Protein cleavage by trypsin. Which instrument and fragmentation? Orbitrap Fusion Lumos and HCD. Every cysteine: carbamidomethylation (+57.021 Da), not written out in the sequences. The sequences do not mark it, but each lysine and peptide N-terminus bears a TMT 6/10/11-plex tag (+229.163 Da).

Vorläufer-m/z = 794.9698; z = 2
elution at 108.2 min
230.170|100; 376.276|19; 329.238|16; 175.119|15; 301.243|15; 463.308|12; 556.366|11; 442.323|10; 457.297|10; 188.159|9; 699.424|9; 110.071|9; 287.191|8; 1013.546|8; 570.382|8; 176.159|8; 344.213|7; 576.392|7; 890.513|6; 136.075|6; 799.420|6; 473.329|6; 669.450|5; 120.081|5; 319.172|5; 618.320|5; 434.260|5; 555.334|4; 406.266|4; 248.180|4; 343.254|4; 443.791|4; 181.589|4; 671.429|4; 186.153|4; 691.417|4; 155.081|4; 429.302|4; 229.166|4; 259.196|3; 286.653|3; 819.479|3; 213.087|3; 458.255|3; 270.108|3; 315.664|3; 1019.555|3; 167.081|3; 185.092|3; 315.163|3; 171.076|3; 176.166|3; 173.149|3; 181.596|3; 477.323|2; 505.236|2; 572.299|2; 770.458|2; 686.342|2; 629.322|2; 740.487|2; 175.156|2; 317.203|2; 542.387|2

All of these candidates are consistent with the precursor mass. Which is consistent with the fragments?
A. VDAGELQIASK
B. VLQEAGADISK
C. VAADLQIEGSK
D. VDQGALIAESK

B

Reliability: 99%
Peak annotations: 376.276 -> y_1 +K, 463.308 -> y_2 +S, 576.392 -> y_3 +I, 691.417 -> y_4 +D, 819.479 -> y_6 +GA, 890.513 -> y_7 +A, 1019.555 -> y_8 +E, 329.238 -> b_1 +V, 442.323 -> b_2 +L, 570.382 -> b_3 +Q, 699.424 -> b_4 +E, 770.458 -> b_5 +A, 1013.546 -> b_8 +GAD, 301.243 -> a_1, 542.387 -> a_3, 671.429 -> a_4, 230.170 -> cleaved tag